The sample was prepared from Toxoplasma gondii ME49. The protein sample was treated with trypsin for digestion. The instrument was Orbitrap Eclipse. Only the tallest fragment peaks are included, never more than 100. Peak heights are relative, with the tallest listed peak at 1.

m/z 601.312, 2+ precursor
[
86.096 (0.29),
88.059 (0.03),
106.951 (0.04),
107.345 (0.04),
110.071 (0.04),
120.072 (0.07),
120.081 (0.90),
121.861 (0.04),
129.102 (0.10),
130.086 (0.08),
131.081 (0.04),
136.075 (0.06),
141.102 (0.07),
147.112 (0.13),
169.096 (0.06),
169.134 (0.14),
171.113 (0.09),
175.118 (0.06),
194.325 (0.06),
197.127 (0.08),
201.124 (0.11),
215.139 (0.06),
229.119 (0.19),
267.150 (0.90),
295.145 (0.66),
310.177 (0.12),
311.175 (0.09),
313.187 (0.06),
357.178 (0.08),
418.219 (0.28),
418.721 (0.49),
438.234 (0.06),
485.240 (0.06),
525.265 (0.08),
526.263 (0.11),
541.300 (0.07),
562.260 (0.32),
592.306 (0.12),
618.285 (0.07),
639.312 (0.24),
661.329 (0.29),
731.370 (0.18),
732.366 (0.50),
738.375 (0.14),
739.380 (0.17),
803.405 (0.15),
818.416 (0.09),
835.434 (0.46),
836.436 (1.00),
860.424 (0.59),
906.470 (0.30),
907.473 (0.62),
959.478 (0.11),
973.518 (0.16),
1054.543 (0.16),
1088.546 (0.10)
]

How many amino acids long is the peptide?
Length: 12 residues.

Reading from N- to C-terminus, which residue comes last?
R, arginine.

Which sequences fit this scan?
LDLGAAVSQDGR (near certain)

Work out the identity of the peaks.
860.424 -> y9; 732.366 -> y7; 562.260 -> y5; 86.096 -> L/I immonium; 661.329 -> y6; 229.119 -> b2; 973.518 -> y10; 803.405 -> y8; 592.306 -> parent-H2O++; 201.124 -> a2; 1088.546 -> y11; 357.178 -> DLGA internal; 541.300 -> b6; 175.118 -> y1; 313.187 -> LGAA internal
Probably co-isolated: FFAPVNSQYK [z=2] - 147.112 -> y1; 295.145 -> b2; 310.177 -> y2; 438.234 -> y3; 525.265 -> y4; 639.312 -> y5; 835.434 -> y7; 906.470 -> y8